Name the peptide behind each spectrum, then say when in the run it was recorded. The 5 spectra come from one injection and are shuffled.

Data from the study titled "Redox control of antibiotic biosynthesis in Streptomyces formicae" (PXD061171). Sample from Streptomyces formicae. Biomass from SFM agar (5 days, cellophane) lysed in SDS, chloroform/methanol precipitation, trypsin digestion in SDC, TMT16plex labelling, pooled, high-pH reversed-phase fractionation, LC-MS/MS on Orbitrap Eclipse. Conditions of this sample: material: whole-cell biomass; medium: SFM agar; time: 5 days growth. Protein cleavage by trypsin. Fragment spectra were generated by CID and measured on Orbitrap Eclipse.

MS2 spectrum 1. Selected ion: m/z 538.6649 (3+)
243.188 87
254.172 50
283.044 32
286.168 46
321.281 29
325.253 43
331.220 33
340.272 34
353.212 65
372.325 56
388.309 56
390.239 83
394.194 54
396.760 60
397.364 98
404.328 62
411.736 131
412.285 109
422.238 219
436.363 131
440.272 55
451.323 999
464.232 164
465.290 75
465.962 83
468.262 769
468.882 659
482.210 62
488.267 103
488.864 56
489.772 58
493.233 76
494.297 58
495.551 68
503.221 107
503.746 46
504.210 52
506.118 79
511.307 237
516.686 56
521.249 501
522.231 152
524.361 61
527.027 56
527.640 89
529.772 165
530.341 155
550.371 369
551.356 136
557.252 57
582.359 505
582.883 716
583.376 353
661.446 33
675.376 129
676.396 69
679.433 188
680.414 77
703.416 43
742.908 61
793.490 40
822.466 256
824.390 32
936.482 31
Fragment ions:
| m/z | ion |
|---|---|
| 451.323 | y1 +K[TMTpro] |
| 550.371 | y2 +V |
| 679.433 | y3 +E |
| 396.760 | y4(2+) +I |
| 675.376 | b4 |
| 822.466 | b5 +F |
| 661.446 | y3-H2O |
| 331.220 | y3-H2O(2+) |
Putative peptide: [TMTpro]-ADALFIEVK[TMTpro]
How sure: 99%
Next best: none found
tR = 87.0 min

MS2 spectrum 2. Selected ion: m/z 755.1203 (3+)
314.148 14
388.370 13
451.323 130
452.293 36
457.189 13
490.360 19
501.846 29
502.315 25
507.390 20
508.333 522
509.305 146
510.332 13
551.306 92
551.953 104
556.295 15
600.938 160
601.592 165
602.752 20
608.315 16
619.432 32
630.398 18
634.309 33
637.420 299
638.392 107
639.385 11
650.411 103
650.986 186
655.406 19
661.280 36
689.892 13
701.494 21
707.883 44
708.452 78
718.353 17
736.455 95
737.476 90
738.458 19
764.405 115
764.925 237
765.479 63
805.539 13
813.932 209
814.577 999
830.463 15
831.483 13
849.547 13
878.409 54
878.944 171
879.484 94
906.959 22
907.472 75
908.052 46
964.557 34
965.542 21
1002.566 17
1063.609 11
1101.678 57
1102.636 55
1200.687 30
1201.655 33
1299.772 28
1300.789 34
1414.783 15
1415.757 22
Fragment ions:
| m/z | ion |
|---|---|
| 451.323 | y1 +K[TMTpro] |
| 508.333 | y2 +G |
| 736.455 | y4 +VE |
| 849.547 | y5 +L |
| 964.557 | y6 +D |
| 1063.609 | y7 +V |
| 701.494 | b4 |
| 1002.566 | b7 +EDG |
| 1101.678 | b8 +V |
| 1200.687 | b9 +V |
| 1299.772 | b10 +V |
| 1414.783 | b11 +D |
| 1300.789 | y10-H2O |
| 1415.757 | y11-H2O |
Putative peptide: [TMTpro]-IVIAEDGVVVDLVEGK[TMTpro]
How sure: 99%
Next best: none found
tR = 99.7 min

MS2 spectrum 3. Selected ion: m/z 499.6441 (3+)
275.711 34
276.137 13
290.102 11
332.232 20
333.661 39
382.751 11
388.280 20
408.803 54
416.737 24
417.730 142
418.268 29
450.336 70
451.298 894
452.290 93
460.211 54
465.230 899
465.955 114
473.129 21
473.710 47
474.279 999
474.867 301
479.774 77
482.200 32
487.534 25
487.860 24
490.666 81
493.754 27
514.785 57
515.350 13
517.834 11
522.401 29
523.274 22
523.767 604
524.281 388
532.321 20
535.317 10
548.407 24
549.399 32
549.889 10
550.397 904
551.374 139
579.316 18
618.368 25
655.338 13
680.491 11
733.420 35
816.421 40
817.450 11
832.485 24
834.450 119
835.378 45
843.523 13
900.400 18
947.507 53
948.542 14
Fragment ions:
| m/z | ion |
|---|---|
| 451.298 | y1 +K[TMTpro] |
| 550.397 | y2 +V |
| 332.232 | y3(2+) +L |
| 382.751 | y4(2+) +T |
| 532.321 | y7(2+) +AID |
| 618.368 | b3 +[TMTpro]-EAI |
| 733.420 | b4 +D |
| 834.450 | b5 +T |
| 947.507 | b6 +L |
| 816.421 | b5-H2O |
Putative peptide: [TMTpro]-EAIDTLVK[TMTpro]
How sure: 99%
Next best: none found
tR = 71.6 min

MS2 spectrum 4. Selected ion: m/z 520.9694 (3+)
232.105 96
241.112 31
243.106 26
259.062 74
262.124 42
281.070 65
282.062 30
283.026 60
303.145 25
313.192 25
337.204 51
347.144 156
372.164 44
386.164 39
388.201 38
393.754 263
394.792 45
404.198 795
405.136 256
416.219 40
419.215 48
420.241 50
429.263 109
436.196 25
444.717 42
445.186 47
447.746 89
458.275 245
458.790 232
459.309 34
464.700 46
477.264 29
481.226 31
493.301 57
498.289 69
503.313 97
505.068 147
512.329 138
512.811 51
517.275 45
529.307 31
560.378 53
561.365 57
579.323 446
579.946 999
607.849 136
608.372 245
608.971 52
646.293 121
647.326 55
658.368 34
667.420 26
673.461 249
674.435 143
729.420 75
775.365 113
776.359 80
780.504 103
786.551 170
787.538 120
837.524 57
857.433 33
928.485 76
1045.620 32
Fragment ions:
| m/z | ion |
|---|---|
| 404.198 | y4 |
| 517.275 | y5 +L |
| 775.365 | y7 +EE |
| 444.717 | y8(2+) +I |
| 560.378 | b3 +[TMTpro]-IAA |
| 673.461 | b4 +L |
| 786.551 | b5 +I |
| 776.359 | y7 13C |
Putative peptide: [TMTpro]-IAALIEELGDGR
How sure: 99%
Next best: none found
tR = 102.3 min

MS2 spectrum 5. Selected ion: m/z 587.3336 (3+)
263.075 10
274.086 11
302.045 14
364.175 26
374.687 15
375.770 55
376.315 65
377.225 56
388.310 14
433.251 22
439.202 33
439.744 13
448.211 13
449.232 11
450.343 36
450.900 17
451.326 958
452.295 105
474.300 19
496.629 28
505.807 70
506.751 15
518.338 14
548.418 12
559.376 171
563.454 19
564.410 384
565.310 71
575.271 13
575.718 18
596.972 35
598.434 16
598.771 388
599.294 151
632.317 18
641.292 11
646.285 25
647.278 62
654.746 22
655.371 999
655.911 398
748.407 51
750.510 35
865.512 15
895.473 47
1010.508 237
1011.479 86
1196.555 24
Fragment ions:
| m/z | ion |
|---|---|
| 451.326 | y1 +K[TMTpro] |
| 564.410 | y2 +L |
| 750.510 | y3 +W |
| 865.512 | y4 +D |
| 433.251 | y4(2+) |
| 518.338 | b2 +[TMTpro]-NV |
| 748.407 | b4 +ET |
| 895.473 | b5 +F |
| 1010.508 | b6 +D |
| 1196.555 | b7 +W |
Putative peptide: [TMTpro]-NVETFDWLK[TMTpro]
How sure: 99%
Next best: none found
tR = 89.2 min